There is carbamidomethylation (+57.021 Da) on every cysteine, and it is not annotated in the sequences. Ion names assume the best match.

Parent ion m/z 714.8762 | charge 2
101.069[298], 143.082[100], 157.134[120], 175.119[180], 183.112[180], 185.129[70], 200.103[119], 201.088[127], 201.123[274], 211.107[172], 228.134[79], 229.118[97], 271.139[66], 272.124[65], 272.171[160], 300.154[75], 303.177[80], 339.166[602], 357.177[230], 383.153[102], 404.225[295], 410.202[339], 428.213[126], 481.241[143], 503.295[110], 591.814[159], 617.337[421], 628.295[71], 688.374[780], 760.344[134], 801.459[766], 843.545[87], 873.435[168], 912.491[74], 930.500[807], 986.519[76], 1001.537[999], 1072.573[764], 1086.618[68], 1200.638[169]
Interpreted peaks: 175.12 = y(1); 303.18 = y(2); 404.23 = y(3); 503.30 = y(4); 617.34 = y(5); 688.37 = y(6); 801.46 = y(7); 930.50 = y(8); 1001.54 = y(9); 1072.57 = y(10); 1200.64 = y(11); 229.12 = b(2); 357.18 = b(3); 428.21 = b(4); 628.30 = b(6); 912.49 = y(8)-H2O; 591.81 = y(11)-H2O++; 211.11 = b(2)-H2O; 339.17 = b(3)-H2O; 410.20 = b(4)-H2O; 481.24 = b(5)-H2O; 201.12 = a(2); 143.08 = internal AA; 157.13 = internal LA-CO; 185.13 = internal LA; 200.10 = internal QA; 201.09 = internal AE; 228.13 = internal VQ; 271.14 = internal QAA; 272.12 = internal AAE
Candidate: EVQAAELANVTQR
Confidence: 99%
Modifications: none | Chemical formula: C59H101N19O22 | Monoisotopic mass: 1427.7369 Da | Error: +0.7 ppm | Backbone bonds with an ion: 11 of 12 | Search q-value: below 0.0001 | Species: Sordaria macrospora | Measured neutral mass: 1427.738 Da | Stretches of unproven order: E1-V2

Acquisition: This one is from Sordaria macrospora. For digestion, trypsin was used.